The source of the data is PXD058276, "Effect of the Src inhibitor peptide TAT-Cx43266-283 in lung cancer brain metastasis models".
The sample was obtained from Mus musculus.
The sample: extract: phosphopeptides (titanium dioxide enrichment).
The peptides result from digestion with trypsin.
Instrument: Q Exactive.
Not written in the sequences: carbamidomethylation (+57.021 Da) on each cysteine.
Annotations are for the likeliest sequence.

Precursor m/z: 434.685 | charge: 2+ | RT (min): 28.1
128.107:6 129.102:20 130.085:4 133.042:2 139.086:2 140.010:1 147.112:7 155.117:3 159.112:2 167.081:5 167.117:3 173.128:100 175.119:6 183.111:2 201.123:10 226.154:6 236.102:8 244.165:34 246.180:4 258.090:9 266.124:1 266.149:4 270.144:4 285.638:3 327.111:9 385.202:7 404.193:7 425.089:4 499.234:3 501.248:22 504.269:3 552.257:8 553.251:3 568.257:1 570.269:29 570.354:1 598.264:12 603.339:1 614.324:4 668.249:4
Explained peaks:
147.112: y1
244.165: y2
404.193: y3
501.248: y4
668.249: y5
201.123: b2
129.102: y1-H2O
130.085: y1-NH3
226.154: y2-H2O
570.269: y5-H3PO4
285.638: y5-H3PO4++
183.111: b2-H2O
270.144: b3-H3PO4
173.128: a2
258.090: PC internal
425.089: S[+79.9663]PC internal
133.042: immonium C(cam)
Sequences that fit:
#1 SIS[+79.9663]PCPK: very strong, 99%
Monoisotopic mass: 867.3562 Da; Cleavages seen: 5 of 6; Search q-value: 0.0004; Source protein: Serine/arginine repetitive matrix protein 2 (Srrm2, Q8BTI8); Protein positions: 926-932; Species: Mus musculus; Order not shown by the fragments: S1-I2